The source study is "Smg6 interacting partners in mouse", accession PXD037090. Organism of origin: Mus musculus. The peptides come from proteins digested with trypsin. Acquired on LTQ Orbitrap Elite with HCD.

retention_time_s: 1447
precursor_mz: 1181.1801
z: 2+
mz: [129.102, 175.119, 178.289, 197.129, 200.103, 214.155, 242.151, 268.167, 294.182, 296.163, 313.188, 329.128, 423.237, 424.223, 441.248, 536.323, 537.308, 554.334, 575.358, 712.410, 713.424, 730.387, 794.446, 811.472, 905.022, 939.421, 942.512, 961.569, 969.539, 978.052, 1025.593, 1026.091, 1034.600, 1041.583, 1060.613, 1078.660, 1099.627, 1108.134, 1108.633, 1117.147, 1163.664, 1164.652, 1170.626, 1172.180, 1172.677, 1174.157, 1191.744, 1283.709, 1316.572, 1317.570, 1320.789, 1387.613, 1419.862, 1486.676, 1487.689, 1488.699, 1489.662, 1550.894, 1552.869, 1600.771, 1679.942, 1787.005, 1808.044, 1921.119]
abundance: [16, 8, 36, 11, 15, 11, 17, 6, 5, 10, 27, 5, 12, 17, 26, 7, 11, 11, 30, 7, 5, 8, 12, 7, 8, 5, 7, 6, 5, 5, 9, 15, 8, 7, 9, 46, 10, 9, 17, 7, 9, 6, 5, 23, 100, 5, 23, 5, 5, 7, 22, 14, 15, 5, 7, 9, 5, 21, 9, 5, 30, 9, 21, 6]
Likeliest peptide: QLAQIKEMVELPLRHPALFK (almost certain, 99%)
PTMs: none; Molecular formula: C109H181N29O27S; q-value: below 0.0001; Organism: Mus musculus; Observed mass: 2360.346 Da; Order taken from the database: P12-R14, P16-A17
What each peak is: parent-NH3(2+) 1172.677, y_9 1078.660, y_14 1679.942, y_5 575.358, b_3 313.188, b_4 441.248, y_10 1191.744, parent-H2O(2+) 1172.180, y_11 1320.789, y_15 1808.044, y_13 1550.894, b_4-NH3 424.223, y_19-NH3(2+) 1108.633, b_2 242.151, y_1-H2O 129.102, int AQ 200.103, y_12 1419.862, b_18-NH3(2+) 1026.091, b_7-NH3 794.446, b_4-H2O 423.237, b_5-NH3 537.308, b_5 554.334, a_2 214.155, b_19-NH3(2+) 1099.627, b_3-NH3 296.163, b_19(2+) 1108.134, y_18(2+) 1060.613, b_18-H2O(2+) 1025.593, b_15 1787.005, b_18(2+) 1034.600, b_7 811.472, b_8 942.512, y_6 712.410, y_19(2+) 1117.147, b_9 1041.583, b_5-H2O 536.323, y_16 1921.119, b_17(2+) 978.052, b_11 1283.709, b_10 1170.626, y_2 294.182, b_17-NH3(2+) 969.539